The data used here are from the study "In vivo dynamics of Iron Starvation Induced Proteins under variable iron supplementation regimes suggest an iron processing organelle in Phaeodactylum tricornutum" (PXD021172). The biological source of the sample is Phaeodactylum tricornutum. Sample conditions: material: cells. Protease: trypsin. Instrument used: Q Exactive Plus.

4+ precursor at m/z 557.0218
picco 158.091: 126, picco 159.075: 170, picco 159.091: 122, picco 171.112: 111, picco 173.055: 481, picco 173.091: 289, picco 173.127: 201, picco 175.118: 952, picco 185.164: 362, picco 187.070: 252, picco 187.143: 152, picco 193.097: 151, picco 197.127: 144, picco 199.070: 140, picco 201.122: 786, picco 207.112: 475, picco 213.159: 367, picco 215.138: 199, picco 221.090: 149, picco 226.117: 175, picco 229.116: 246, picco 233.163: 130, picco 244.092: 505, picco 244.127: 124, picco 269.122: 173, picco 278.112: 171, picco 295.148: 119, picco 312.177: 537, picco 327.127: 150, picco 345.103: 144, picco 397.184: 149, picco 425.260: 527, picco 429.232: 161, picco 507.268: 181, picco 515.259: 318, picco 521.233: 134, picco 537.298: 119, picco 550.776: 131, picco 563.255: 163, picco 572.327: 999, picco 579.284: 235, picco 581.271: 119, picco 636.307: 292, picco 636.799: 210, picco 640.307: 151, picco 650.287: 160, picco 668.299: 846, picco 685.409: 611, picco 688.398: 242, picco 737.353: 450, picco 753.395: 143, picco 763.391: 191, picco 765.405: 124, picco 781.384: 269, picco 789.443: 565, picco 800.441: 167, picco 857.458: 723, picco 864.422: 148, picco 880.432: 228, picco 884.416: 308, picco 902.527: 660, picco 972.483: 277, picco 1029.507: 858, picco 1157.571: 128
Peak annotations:
  175.12 y1
  312.18 y2
  425.26 y3
  572.33 y4
  685.41 y5
  800.44 y6
  857.46 y7
  429.23 y7^2
  972.48 y8
  1029.51 y9
  515.26 y9^2
  550.78 y10^2
  1157.57 y11
  579.28 y11^2
  636.80 y12^2
  244.13 b2
  521.23 b5
  668.30 b6
  781.38 b7
  563.26 b11^2
  158.09 y1-17
  295.15 y2-17
  226.12 b2-18
  650.29 b6-18
  864.42 b8-18
  640.31 a6
  753.40 a7
  159.08 int AD-28
  173.06 int DG
  173.09 int TA
  187.07 int AD
  187.14 int IT-28
  193.10 int GY-28
  197.13 int IT-18
  201.12 int DI-28
  215.14 int IT
  221.09 int GY
  229.12 int DI
  244.09 int ADG
  278.11 int GYG
  345.10 int GDGD
Candidate peptides:
- DKGYGFITADGAGDGDIFLHR, probability 99%
Calculated mass: 2224.0549 Da | Precursor error: +1.4 ppm | Intensity explained: 69% | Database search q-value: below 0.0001 | From protein: Cold-shock domain-containing protein (PTTT1_LOCUS29359, A0A8J9X845) | Taxon: Phaeodactylum tricornutum | Neutral mass: 2224.058 Da | Residues the ladder does not order: D1-K2, G3-G5, T8-A9